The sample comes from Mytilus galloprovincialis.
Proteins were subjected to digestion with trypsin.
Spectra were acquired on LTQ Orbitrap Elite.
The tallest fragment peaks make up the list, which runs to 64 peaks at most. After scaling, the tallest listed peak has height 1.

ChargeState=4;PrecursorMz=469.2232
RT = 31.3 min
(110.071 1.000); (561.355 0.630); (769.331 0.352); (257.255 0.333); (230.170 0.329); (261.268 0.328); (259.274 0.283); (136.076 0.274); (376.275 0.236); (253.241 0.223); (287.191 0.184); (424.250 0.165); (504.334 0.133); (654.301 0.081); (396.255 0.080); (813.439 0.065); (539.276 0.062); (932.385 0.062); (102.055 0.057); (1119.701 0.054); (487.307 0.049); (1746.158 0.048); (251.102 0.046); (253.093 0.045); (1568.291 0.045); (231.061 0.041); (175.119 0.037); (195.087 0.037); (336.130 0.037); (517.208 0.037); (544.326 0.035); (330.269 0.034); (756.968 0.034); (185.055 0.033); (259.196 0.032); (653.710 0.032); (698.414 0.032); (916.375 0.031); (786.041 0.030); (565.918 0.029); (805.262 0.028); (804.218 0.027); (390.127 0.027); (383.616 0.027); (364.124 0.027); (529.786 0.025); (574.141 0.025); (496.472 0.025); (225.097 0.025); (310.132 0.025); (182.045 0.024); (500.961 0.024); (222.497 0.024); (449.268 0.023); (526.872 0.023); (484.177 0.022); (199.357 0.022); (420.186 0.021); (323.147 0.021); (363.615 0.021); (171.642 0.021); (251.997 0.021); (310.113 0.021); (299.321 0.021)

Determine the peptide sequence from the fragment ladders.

The precursor at m/z 469.2232 with charge 4+ has a neutral mass of 1872.864 Da.

y ions in order from the C-terminus, measured from water plus a proton (19.018):
y1 376.275: +357.257 = K(+229.16)
y2 504.334: +128.059 = Q
y3 561.355: +57.021 = G
y4 698.414: +137.059 = H
y5 813.439: +115.025 = D
Mass difference, last y ion to MH+: 1060.43 = residues not identified by this step

The b series goes from the N-terminus, and its starting value is a proton (1.007):
b1 287.191: +286.184 = G with the terminal +229.16
b2 424.250: +137.059 = H
b3 539.276: +115.026 = D
b4 654.301: +115.025 = D
b5 769.331: +115.030 = D
b6 932.385: +163.054 = Y

From b 932.385, y 813.439 and the neutral mass: 129.05 = E

The peptide in the match is (tmt)-GHDDDYEDHGQK(tmt), at 1872.864 Da by calculation.

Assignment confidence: almost certain, 99%
Explained peaks:
110.071  H immonium
561.355  y3+
769.331  b5+
230.170  cleaved tag
136.076  Y immonium
376.275  y1+
287.191  b1+
424.250  b2+
504.334  y2+
654.301  b4+
396.255  a2+
813.439  y5+
539.276  b3+
932.385  b6+
102.055  E immonium
487.307  y2-NH3+
253.093  int(HD)
231.061  int(DD)
195.087  int(HG)
544.326  y3-NH3+
259.196  a1+
698.414  y4+
225.097  int(HD-CO)
323.147  int(HGQ)
310.113  int(DHG)